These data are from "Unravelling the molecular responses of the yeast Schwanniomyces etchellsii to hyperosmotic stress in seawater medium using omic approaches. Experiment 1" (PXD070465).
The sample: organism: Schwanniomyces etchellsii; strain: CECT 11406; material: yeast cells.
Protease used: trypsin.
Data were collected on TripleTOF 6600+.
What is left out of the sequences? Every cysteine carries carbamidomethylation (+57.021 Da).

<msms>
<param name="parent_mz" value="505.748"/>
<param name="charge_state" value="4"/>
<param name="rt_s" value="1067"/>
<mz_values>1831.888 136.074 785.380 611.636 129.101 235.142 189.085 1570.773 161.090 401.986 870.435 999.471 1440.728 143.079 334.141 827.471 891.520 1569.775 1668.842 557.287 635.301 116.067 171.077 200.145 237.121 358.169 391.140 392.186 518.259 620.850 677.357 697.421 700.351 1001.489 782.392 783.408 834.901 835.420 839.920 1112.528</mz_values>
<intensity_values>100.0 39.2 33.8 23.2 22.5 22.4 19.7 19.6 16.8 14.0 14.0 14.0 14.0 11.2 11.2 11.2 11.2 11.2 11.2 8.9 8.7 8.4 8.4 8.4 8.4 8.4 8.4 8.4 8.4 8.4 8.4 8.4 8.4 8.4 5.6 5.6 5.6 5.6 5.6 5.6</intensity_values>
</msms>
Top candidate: STYVEEAKLEGHTDWVR
How sure: 0.90
Modifications: none | Theoretical neutral mass: 2018.9698 Da | Intensity explained: 58% | Neutral mass: 2018.963 Da
Explained peaks: immonium Y = 136.074; a2 = 161.090; b2-18 = 171.077; b2 = 189.085; b3-18 = 334.141; internal YVE = 392.186; y4-18 = 557.287; y13^2+ = 785.380; y7 = 870.435; y8 = 999.471; y9 = 1112.528; y12 = 1440.728; y13 = 1569.775; y13 isotope = 1570.773; y14 = 1668.842; y15 = 1831.888